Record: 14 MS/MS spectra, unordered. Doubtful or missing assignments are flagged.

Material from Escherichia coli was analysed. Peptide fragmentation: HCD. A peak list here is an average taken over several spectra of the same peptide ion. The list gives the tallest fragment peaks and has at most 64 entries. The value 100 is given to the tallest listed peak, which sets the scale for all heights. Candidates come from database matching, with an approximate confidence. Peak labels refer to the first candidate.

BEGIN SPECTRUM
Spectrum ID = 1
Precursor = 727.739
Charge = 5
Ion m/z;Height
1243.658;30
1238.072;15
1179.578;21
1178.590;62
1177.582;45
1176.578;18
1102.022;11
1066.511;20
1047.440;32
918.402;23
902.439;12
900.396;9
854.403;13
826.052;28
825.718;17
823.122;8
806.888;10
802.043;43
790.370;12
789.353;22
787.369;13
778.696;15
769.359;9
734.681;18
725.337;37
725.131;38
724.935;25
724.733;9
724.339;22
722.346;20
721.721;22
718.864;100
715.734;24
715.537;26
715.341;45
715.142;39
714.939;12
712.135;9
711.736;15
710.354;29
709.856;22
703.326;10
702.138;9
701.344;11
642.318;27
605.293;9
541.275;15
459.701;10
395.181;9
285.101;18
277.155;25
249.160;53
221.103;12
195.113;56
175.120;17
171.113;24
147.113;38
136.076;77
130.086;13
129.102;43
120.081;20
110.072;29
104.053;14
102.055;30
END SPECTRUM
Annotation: 147.113: y1; 541.275: y5; 642.318: y6; 789.353: y7; 395.181: y7++; 918.402: y8; 459.701: y8++; 1047.440: y9; 285.101: b2; 703.326: b11++; 734.681: b18+++; 802.043: b20+++; 1238.072: b21++; 825.718: b21+++; 129.102: y1-H2O; 130.086: y1-NH3; 854.403: y8-CH4SO; 900.396: y8-H2O; 221.103: b2-CH4SO; 714.939: prec-CH4SO^5; 724.339: prec-NH3^5; 102.055: immonium E; 104.053: immonium M; 110.072: immonium H; 120.081: immonium F; 715.142: prec-CH4SO^5 iso1; 715.341: prec-CH4SO^5 iso2; 715.537: prec-CH4SO^5 iso3; 826.052: b21+++ iso1
Ranked matches:
#1 M(ox)HQFDKVEM(ox)VQIVRPEDSMAALEEM(ox)TGHAEK (0.70)
#2 M(ox)HQFDKVEMVQIVRPEDSM(ox)AALEEM(ox)TGHAEK (0.15)
These differ only in where the modification sits.

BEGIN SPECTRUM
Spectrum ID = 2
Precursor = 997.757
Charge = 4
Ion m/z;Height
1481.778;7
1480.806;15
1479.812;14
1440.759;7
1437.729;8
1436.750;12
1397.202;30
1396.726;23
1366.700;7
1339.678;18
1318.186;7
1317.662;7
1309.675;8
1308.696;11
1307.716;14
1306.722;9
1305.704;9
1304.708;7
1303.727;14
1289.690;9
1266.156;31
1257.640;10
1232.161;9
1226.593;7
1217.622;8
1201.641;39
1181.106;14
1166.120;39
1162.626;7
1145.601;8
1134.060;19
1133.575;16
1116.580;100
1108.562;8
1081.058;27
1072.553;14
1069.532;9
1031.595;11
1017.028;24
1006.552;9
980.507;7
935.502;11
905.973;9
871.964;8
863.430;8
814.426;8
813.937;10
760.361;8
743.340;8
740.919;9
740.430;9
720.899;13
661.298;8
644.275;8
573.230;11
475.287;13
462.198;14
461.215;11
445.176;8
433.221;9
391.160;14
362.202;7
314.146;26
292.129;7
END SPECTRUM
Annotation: 475.287: y4; 1031.595: y9; 1307.716: y11; 1436.750: y12; 863.430: b7; 1303.727: b11; 720.899: b12++; 813.937: b13++; 905.973: b15++; 1069.532: b18++; 1134.060: b19++; 1289.690: y11-H2O; 814.426: b13++ iso1
Ranked matches:
#1 LRTDYVDLTLIHWPSPN(deam)DEVSVEEFMQALLEAKK (0.90)

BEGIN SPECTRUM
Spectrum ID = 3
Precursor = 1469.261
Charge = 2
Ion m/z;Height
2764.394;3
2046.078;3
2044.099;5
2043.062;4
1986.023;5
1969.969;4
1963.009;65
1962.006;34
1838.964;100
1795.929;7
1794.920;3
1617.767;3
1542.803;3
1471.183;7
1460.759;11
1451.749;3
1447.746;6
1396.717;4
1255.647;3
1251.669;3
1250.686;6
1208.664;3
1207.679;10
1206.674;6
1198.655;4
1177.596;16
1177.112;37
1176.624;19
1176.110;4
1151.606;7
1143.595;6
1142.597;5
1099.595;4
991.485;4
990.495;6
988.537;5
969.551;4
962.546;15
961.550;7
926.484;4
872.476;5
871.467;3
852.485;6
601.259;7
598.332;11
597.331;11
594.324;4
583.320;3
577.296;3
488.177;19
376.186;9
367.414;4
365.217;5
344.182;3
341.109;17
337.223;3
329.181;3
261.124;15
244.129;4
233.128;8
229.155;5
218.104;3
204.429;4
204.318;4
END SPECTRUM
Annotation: 969.551: y9; 1795.929: y17; 1176.624: y21++; 871.467: b7; 1142.597: b9; 1542.803: b13; 598.332: y5-NH3; 1460.759: prec-NH3++; 1143.595: b9 iso1; 1177.112: y21++ iso1; 1177.596: y21++ iso2
Ranked matches:
#1 LMIIDWVRDTIN(deam)APAEELGPSQLAQR (0.60)

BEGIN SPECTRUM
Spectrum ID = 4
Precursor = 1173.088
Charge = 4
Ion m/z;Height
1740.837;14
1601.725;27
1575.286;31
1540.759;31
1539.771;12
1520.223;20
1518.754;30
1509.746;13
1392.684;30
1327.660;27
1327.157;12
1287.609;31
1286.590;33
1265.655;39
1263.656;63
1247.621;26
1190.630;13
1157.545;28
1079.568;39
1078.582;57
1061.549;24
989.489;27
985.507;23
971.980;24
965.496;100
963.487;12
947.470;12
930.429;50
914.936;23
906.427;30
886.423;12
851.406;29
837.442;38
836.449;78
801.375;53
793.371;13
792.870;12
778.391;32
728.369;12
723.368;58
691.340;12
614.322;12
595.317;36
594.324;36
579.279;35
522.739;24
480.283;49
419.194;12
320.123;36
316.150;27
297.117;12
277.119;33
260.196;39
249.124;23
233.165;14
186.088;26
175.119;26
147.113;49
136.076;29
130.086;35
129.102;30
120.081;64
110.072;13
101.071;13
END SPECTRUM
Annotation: 147.113: y1; 260.196: y2; 480.283: y4; 594.324: y5; 723.368: y6; 836.449: y7; 965.496: y8; 1078.582: y9; 1263.656: y11; 1392.684: y12; 1539.771: y13; 614.322: b5; 728.369: b6; 930.429: b8; 522.739: b9++; 1157.545: b10; 579.279: b10++; 1286.590: b11; 1601.725: b14; 801.375: b14++; 886.423: b16++; 914.936: b17++; 1327.157: b25++; 989.489: b28+++; 129.102: y1-H2O; 130.086: y1-NH3; 947.470: y8-H2O; 1061.549: y9-NH3; 595.317: y10-NH3++; 792.870: b14-NH3++; 906.427: b17-NH3++; 186.088: internal GQ; 249.124: internal FE-CO; 277.119: internal FE; 316.150: internal SLD; 101.071: immonium Q; 110.072: immonium H; 120.081: immonium F; 136.076: immonium Y; 793.371: b14-NH3++ iso1; 837.442: y7 iso1; 1079.568: y9 iso1; 1287.609: b11 iso1; 1327.660: b25++ iso1
Ranked matches:
#1 LRDTQNSDNIESLDVAGLFVAIGHSPN(deam)TAIFEGQLELENGYIK (0.99)

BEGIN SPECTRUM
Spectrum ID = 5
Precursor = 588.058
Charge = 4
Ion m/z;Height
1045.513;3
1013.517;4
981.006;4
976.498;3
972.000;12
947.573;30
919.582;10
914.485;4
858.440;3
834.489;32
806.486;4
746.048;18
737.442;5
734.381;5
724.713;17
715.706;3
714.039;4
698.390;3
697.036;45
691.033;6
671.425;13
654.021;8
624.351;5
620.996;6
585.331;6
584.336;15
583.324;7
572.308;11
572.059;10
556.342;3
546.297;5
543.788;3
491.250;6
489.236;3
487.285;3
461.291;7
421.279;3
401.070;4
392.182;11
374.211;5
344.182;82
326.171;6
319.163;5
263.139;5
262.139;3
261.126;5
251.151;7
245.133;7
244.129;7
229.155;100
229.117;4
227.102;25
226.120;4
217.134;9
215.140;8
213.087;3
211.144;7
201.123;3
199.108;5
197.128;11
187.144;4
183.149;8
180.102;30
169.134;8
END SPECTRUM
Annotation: 262.139: y2; 319.163: y3; 546.297: y9++; 620.996: y15+++; 654.021: y16+++; 697.036: y17+++; 746.048: y18+++; 261.126: b2; 489.236: b4; 244.129: y2-H2O; 972.000: y16-NH3++; 197.128: b2-CH4SO; 326.171: b3-CH4SO; 572.059: prec-CH4SO++++; 572.308: prec-CH4SO++++ iso1
Ranked matches:
#1 LM(ox)EVIREELELVREQFGDK (0.90)

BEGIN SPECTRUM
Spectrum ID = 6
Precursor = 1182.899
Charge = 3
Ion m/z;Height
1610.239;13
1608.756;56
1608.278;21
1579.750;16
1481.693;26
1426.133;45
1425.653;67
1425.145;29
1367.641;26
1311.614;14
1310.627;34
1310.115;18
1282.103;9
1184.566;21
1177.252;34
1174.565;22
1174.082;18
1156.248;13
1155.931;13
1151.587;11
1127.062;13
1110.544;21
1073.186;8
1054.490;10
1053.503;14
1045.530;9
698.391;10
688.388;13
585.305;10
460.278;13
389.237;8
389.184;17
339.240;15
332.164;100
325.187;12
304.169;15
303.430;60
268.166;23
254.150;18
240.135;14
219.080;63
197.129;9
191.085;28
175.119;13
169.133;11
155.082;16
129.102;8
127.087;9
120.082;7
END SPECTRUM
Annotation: 389.237: y3; 460.278: y4; 688.388: y6; 1310.115: y22++; 1367.641: y23++; 1425.145: y24++; 1481.693: y25++; 1608.278: y28++; 219.080: b2; 332.164: b3; 389.184: b4; 585.305: b6; 698.391: b7; 129.102: y1-H2O; 155.082: b2-CH4SO; 268.166: b3-CH4SO; 325.187: b4-CH4SO; 1608.756: b15-CH4SO; 1184.566: b21-H2O++; 191.085: a2; 304.169: a3; 169.133: internal PV-CO; 197.129: internal PV; 254.150: internal GPV; 120.082: immonium F; 1310.627: y22++ iso1; 1425.653: y24++ iso1; 1426.133: y24++ iso2
Ranked matches:
#1 M(ox)AIGPVIDN(deam)GFYYDVDLDRTLTQEDVEALEK (0.90)

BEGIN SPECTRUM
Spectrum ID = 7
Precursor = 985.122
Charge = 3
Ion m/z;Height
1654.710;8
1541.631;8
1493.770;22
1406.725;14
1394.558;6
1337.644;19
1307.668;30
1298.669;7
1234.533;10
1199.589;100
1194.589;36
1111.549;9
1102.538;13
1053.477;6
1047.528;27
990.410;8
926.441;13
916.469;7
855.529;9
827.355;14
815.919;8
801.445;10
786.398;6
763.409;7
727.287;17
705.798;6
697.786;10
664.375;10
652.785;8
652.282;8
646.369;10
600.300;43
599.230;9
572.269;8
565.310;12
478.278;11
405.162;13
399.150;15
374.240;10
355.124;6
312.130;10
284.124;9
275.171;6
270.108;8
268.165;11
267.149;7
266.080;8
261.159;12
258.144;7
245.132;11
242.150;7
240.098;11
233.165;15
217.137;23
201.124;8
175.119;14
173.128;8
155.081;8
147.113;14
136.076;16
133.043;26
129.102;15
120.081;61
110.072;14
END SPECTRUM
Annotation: 147.113: y1; 275.171: y2; 374.240: y3; 801.445: y7; 916.469: y8; 1102.538: y10; 1199.589: y11; 600.300: y11++; 1298.669: y12; 245.132: b2; 405.162: b3; 129.102: y1-H2O; 258.144: y2-NH3; 217.137: a2; 284.124: internal PGE; 312.130: internal SSH; 399.150: internal PGED; 599.230: internal PGEDAE; 110.072: immonium H; 120.081: immonium F; 133.043: immonium C(cam); 136.076: immonium Y
Ranked matches:
#1 MIC(cam)YGASSHN(deam)LC(cam)FLVPGEDAEQVVQK (0.90)

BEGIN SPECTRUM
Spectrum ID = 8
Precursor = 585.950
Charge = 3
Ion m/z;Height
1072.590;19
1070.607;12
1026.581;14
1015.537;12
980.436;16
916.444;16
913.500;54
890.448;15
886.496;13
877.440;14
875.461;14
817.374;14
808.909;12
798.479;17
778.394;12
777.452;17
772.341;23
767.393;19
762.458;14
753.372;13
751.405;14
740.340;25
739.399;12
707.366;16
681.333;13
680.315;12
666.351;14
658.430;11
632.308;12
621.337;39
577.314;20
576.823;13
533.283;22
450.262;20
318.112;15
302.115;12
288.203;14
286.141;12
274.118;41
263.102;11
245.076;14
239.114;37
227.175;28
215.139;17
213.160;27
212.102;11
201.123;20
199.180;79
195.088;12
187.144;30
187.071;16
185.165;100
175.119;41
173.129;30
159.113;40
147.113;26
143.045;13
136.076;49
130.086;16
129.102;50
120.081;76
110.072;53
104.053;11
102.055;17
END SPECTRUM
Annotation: 175.119: y1; 533.283: y4; 680.315: y5; 817.374: y6; 980.436: y7; 772.341: y12++; 213.160: b2; 753.372: y6-CH4SO; 916.444: y7-CH4SO; 740.340: y12-CH4SO++; 185.165: a2; 286.141: internal VGE; 318.112: internal GEM; 102.055: immonium E; 104.053: immonium M; 110.072: immonium H; 120.081: immonium F; 136.076: immonium Y
Ranked matches:
#1 LVGEMFVYHM(ox)PFNR (0.90)

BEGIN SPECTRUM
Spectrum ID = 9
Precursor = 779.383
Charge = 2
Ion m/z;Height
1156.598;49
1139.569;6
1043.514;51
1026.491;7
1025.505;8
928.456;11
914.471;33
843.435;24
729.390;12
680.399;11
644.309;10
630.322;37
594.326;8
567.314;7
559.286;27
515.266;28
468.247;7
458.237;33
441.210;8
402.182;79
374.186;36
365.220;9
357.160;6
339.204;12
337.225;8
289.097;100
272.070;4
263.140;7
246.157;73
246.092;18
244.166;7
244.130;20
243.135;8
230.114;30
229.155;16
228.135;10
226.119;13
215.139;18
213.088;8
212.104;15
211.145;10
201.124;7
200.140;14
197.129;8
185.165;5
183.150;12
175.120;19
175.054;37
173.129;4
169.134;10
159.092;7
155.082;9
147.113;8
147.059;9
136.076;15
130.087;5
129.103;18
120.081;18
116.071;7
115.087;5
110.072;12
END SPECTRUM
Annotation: 175.120: y1; 246.157: y2; 458.237: y4; 559.286: y5; 630.322: y6; 729.390: y7; 843.435: y8; 914.471: y9; 1043.514: y10; 1156.598: y11; 928.456: b8; 441.210: y4-NH3; 1025.505: y10-H2O; 1026.491: y10-NH3; 1139.569: y11-NH3; 213.088: internal PD; 215.139: internal IE-CO; 243.135: internal IE
Ranked matches:
#1 (ac)-MN(deam)IIEANVATPDAR (0.99)

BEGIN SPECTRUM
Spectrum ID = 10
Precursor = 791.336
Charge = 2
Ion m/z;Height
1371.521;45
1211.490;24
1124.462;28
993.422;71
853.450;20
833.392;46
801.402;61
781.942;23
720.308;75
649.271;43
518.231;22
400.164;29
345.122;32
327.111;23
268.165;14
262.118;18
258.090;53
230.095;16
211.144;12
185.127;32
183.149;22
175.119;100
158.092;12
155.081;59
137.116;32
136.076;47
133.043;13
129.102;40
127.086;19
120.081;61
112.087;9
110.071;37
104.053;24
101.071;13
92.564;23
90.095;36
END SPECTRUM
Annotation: 175.119: y1; 518.231: y4; 649.271: y5; 720.308: y6; 833.392: y7; 993.422: y8; 1124.462: y9; 1211.490: y10; 1371.521: y12; 211.144: b2; 268.165: b3; 158.092: y1-NH3; 183.149: a2; 127.086: internal PG-CO; 155.081: internal PG; 185.127: internal LA; 258.090: internal PGC; 345.122: internal PGCS; 104.053: immonium M; 112.087: immonium R-NH3; 133.043: immonium C(cam)
Ranked matches:
#1 LPGCSMC(cam)LAMNNDR (0.99)

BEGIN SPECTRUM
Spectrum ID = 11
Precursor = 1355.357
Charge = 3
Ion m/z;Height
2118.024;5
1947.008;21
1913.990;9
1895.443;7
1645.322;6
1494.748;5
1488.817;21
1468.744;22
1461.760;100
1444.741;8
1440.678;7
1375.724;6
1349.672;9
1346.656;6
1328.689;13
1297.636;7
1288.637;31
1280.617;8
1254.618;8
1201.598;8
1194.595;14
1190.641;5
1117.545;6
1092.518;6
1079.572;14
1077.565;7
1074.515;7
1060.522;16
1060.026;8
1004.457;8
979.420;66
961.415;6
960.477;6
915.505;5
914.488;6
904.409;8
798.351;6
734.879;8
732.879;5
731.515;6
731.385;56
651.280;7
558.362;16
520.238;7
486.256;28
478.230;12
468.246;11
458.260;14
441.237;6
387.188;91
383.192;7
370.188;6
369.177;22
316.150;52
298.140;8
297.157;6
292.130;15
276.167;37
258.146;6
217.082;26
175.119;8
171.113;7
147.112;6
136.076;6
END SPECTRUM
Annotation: 175.119: y1; 276.167: y2; 1004.457: y8; 1117.545: y9; 1254.618: y10; 1440.678: y11; 960.477: y15++; 1288.637: y21++; 914.488: b7; 1077.565: b8; 1190.641: b9; 1375.724: b11; 1488.817: b12; 486.256: y4-H2O; 1060.522: b8-NH3; 1349.672: prec-NH3+++; 136.076: immonium Y; 915.505: b7 iso1
Ranked matches:
#1 LLWLNHHYINALPPEYVATHLQWHIEQENIDTR (0.90)

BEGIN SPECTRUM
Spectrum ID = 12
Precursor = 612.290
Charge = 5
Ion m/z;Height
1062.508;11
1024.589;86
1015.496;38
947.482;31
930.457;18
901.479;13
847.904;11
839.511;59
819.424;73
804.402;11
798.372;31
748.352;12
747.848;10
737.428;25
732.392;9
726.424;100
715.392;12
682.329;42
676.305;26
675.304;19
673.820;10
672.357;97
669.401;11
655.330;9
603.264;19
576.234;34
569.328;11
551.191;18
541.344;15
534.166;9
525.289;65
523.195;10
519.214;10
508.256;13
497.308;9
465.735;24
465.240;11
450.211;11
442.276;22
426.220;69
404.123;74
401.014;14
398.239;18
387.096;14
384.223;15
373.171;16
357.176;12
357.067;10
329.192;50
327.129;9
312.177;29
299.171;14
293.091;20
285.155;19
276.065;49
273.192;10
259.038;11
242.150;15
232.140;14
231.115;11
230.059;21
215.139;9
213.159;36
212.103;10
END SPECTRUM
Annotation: 450.211: y4; 676.305: y6; 804.402: y7; 1015.496: y9; 508.256: y9++; 682.329: y12++; 747.848: y13++; 798.372: y14++; 847.904: y15++; 213.159: b2; 569.328: b5; 732.392: b6; 673.820: y12-NH3++; 748.352: y13++ iso1
Ranked matches:
#1 LVIENYQGEGEMVTMPNHPNKPEMGSR (0.90)

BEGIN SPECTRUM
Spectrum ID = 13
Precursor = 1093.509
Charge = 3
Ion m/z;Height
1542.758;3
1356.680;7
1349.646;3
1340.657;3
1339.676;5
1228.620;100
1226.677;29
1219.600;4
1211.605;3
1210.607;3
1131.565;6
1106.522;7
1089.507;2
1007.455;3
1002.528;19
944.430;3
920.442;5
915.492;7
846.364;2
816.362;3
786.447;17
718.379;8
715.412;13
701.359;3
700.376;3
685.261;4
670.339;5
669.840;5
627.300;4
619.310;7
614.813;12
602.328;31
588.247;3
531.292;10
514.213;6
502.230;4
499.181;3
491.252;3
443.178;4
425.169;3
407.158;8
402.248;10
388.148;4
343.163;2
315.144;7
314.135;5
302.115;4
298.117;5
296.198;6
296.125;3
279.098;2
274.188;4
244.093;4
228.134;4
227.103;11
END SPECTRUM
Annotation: 274.188: y2; 402.248: y3; 531.292: y4; 602.328: y5; 715.412: y6; 786.447: y7; 915.492: y8; 1002.528: y9; 1131.565: y10; 1228.620: y11; 614.813: y11++; 1356.680: y12; 1542.758: y13; 491.252: b4; 619.310: b5; 718.379: b6; 920.442: b8; 1106.522: b9; 1219.600: b10; 1210.607: y11-H2O; 1211.605: y11-NH3; 669.840: y12-H2O++; 701.359: b6-NH3; 227.103: internal PE; 228.134: internal QV; 244.093: internal DQ; 279.098: internal YD; 296.125: internal PES-H2O; 302.115: internal DW; 314.135: internal PES; 315.144: internal WQ; 343.163: internal DQV; 407.158: internal YDQ; 443.178: internal PESE; 502.230: internal SDWL; 514.213: internal PESEA; 627.300: internal PESEAI; 670.339: y12-H2O++ iso1
Ranked matches:
#1 LVYDQVSDWLEN(deam)TGDWQPESEAIAEQVR (0.99)

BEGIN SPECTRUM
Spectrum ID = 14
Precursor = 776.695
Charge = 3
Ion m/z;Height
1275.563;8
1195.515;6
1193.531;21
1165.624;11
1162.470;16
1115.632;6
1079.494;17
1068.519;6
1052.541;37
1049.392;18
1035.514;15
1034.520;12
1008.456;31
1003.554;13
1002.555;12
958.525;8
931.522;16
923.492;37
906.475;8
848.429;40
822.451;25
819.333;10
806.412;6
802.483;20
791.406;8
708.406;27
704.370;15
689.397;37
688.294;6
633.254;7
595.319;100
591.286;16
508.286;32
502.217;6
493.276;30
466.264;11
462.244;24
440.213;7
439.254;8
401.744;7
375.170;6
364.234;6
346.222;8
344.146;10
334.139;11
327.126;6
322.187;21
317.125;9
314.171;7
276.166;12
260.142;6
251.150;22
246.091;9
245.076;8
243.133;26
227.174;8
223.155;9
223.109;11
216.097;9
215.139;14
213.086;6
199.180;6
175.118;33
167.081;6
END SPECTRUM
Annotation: 175.118: y1; 322.187: y2; 508.286: y4; 595.319: y5; 708.406: y6; 260.142: b2; 375.170: b3; 633.254: b5; 819.333: b6; 1049.392: b8; 1162.470: b9; 1275.563: b10; 806.412: y7-NH3; 906.475: y8-H2O; 1035.514: y9-H2O; 344.146: internal N(deam)DI; 502.217: internal KDEE
Ranked matches:
#1 MKDEEWN(deam)DIIETN(deam)LSSVFR (0.99)